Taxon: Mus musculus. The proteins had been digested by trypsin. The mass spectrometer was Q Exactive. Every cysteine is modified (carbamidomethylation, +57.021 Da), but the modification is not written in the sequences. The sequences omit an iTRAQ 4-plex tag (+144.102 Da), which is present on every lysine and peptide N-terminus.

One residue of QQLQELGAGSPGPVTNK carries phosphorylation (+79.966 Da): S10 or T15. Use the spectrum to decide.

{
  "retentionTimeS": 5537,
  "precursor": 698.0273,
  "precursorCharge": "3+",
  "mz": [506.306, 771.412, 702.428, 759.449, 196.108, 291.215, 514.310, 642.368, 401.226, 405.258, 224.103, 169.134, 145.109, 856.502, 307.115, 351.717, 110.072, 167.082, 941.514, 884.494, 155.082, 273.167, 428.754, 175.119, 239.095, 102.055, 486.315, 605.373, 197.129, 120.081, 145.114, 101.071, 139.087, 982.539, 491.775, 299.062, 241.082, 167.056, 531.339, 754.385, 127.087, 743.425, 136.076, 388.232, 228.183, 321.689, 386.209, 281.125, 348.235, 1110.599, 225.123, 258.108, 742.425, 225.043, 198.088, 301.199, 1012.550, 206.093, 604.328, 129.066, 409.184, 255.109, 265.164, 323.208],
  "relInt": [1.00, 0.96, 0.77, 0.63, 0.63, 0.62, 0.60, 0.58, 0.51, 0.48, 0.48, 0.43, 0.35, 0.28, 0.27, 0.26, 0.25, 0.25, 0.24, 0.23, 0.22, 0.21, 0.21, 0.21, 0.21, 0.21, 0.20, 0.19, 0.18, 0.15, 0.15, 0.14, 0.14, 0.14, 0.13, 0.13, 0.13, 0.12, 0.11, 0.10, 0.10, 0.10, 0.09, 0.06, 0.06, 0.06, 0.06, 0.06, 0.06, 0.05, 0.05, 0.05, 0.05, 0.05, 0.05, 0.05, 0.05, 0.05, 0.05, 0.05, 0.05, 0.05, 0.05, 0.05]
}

The ions y3 at 506.306, y5 at 702.428 and y6 at 759.449 fit S10 and not T15. Modified at S10: QQLQELGAGS[Phospho]PGPVTNK.

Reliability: 0.99
Annotation: y3 = 506.306, b5 = 771.412, y5 = 702.428, y6 = 759.449, y1 = 291.215, b3 = 514.310, b4 = 642.368, b2 = 401.226, y2 = 405.258, internal PV-CO = 169.134, intact tag = 145.109, y7 = 856.502, y5++ = 351.717, b7 = 941.514, b6 = 884.494, internal PG = 155.082, b1 = 273.167, y7++ = 428.754, immonium E = 102.055, a3 = 486.315, y4 = 605.373, internal PV = 197.129, immonium Q = 101.071, y9-H3PO4 = 982.539, y9-H3PO4++ = 491.775, b5-NH3 = 754.385, internal PG-CO = 127.087, y2-NH3 = 388.232, y11-H3PO4 = 1110.599, internal QE = 258.108, y6-NH3 = 742.425, b8 = 1012.550, internal GA = 129.066